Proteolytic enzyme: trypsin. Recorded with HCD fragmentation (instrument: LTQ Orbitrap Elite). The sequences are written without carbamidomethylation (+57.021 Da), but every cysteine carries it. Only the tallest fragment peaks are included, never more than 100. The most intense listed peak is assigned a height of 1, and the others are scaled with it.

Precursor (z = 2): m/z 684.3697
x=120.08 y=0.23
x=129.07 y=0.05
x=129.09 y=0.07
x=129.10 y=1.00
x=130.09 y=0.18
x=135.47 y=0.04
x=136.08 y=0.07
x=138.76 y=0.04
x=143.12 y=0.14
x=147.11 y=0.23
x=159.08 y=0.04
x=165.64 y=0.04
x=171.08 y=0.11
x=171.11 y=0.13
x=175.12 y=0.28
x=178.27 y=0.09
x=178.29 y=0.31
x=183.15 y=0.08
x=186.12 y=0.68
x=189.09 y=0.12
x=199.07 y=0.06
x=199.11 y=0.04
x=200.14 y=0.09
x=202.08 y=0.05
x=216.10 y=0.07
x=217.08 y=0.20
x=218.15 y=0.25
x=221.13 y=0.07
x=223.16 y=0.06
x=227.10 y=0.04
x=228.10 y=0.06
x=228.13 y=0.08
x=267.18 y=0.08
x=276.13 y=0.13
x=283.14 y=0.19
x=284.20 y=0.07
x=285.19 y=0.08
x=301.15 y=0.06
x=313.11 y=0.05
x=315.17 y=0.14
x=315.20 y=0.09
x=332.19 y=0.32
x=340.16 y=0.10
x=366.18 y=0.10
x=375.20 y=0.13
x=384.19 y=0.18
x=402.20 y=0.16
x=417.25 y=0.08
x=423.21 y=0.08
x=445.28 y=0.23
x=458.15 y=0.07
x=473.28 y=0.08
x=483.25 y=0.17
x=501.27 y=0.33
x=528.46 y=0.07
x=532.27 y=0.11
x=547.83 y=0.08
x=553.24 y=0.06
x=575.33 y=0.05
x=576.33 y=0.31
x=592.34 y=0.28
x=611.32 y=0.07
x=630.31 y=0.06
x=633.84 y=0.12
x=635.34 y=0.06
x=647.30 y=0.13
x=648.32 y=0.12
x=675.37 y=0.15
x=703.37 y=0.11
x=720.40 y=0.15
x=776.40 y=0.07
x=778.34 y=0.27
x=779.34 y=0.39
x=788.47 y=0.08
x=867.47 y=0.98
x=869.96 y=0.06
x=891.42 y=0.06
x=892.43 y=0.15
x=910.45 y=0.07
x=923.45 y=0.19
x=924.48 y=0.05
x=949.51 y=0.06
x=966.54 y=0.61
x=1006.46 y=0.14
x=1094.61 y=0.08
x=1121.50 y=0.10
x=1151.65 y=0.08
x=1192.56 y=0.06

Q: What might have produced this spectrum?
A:
  TDGKVFQFLNAK | 99%

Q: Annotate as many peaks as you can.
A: 120.08: imm. F; 129.10: y1-H2O; 130.09: y1-NH3; 147.11: y1; 186.12: int(GK); 189.09: a2; 199.07: b2-H2O; 200.14: y2-H2O; 217.08: b2; 218.15: y2; 228.13: int(LN); 276.13: int(FQ); 285.19: int(GKV); 301.15: int(DGK); 315.17: y3-NH3; 332.19: y3; 375.20: int(VFQ); 384.19: b4-H2O; 402.20: b4; 445.28: y4; 483.25: b5-H2O; 501.27: b5; 576.33: y10²⁺; 592.34: y5; 611.32: b11²⁺; 633.84: y11²⁺; 675.37: parent-H2O²⁺; 703.37: y6-NH3; 720.40: y6; 776.40: b7; 867.47: y7; 923.45: b8; 949.51: y8-NH3; 966.54: y8; 1151.65: y10